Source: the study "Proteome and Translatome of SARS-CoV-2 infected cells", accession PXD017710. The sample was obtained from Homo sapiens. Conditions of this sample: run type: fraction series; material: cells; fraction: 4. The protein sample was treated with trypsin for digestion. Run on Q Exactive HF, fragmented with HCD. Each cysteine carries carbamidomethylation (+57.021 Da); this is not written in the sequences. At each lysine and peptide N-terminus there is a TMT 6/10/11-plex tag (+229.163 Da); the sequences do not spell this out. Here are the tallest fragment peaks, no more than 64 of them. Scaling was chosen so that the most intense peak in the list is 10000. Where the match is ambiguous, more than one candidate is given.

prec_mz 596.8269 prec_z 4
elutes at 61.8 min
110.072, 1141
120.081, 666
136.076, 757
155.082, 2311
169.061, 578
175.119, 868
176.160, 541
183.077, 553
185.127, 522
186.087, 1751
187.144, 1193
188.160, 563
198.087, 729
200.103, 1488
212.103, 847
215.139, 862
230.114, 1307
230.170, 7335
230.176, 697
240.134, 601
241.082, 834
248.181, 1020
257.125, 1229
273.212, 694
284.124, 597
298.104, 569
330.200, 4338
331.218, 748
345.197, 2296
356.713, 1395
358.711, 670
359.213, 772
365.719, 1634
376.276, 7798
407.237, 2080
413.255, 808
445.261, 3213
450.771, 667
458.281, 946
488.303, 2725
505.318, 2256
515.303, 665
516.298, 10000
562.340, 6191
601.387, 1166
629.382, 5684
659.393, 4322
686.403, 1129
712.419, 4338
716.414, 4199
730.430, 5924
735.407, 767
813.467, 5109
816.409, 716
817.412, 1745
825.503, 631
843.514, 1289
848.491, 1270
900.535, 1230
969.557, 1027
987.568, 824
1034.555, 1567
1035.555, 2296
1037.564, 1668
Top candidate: TNAITLGSAQAGQEPGPGEK
How sure: secure
Modifications: only the fixed ones
Chemical formula: C96[13C]8H172N26[15N]2O35
Calculated monoisotopic mass: 2383.2749 Da
Explained intensity: 74%
Bonds covered: 14 of 19
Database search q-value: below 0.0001
Species: Homo sapiens
Peak annotations: 155.08: internal-PG, 185.13: internal-AI, 186.09: internal-NA, 187.14: internal-IT-28, 200.10: internal-AQ, 212.10: internal-GPG, 215.14: internal-IT, 230.17: whole tag, 257.13: internal-QAG, 284.12: internal-EPG, 330.20: y4^2, 331.22: b1, 358.71: y5^2, 376.28: y1, 407.24: y6^2, 445.26: b2, 488.30: a3, 505.32: y2, 516.30: b3, 562.34: y3, 601.39: a4, 629.38: b4, 659.39: y4, 712.42: b5-18, 716.41: y5, 730.43: b5, 813.47: y6, 825.50: b6-18, 843.51: b6, 900.54: b7, 969.56: b8-18, 987.57: b8